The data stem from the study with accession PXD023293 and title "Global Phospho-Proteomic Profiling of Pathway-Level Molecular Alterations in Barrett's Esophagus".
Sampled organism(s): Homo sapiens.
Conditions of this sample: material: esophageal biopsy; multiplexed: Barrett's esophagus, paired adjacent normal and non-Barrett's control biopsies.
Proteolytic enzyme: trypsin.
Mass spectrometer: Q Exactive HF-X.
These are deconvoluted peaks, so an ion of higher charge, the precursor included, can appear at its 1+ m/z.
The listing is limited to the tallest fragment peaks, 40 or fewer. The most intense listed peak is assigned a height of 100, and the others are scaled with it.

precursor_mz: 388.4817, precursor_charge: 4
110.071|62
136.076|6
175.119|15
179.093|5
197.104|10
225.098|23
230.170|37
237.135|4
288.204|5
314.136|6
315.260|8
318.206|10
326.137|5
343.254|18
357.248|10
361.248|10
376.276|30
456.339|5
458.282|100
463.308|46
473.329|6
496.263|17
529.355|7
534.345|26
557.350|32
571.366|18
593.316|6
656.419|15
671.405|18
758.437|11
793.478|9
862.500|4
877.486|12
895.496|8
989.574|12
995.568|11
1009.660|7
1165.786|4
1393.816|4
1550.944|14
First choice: [TMT6plex]-LDVVHSHASK[TMT6plex] (confident, 99%)
Precursor error: -0.3 ppm; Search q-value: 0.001; Protein match: 1,4-alpha-glucan-branching enzyme (GBE1, Q04446); Location: 285-294; Organism: Homo sapiens; Neutral mass: 1549.898 Da
Interpreted peaks: 458.282 (b2), 110.071 (imm H), 463.308 (y2), 230.170 (whole tag), 557.350 (b3), 376.276 (y1), 534.345 (y3), 225.098 (internal HS), 343.254 (b1), 671.405 (y4), 656.419 (b4), 877.486 (y6-H2O), 758.437 (y5), 197.104 (internal HS-CO), 793.478 (b5), 895.496 (y6), 315.260 (a1), 529.355 (a3), 237.135 (internal VH), 862.500 (b6-H2O)